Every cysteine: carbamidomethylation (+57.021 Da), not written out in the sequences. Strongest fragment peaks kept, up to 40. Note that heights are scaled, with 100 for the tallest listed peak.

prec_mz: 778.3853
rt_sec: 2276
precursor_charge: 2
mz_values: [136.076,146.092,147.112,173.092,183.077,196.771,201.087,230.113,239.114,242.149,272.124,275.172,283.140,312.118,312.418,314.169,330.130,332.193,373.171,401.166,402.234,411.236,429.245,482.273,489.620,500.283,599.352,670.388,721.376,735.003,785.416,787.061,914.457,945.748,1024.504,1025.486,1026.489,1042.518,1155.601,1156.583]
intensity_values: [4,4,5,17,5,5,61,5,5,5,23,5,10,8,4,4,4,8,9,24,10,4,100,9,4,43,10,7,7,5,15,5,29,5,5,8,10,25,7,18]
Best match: AEAEIQEDAVAPGQK
Probability correct: 99%
PTMs: none
Chemical formula: C65H106N18O26
Calculated mass: 1554.7526 Da
Matched intensity: 84%
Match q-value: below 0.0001
Protein's organism: Dicentrarchus labrax
Precursor neutral mass: 1554.756 Da
Order not shown by the fragments: A1-E2
Peak labels:
147.11: y1
275.17: y2
332.19: y3
429.25: y4
500.28: y5
599.35: y6
670.39: y7
785.42: y8
914.46: y9
1042.52: y10
1155.60: y11
201.09: b2
272.12: b3
401.17: b4
411.24: y4-H2O
1024.50: y10-H2O
1025.49: y10-NH3
183.08: b2-H2O
173.09: a2
373.17: a4
242.15: IQ internal
283.14: PGQ internal
312.12: EAE-H2O internal
314.17: AEI internal
330.13: EAE internal
1026.49: y10-NH3 isotope

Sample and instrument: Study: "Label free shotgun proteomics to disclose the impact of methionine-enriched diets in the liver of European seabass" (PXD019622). The sample under study is from Dicentrarchus labrax. Recorded for this sample: material: liver; time: 85 days of feeding. Digestion: trypsin. Acquired on Q Exactive.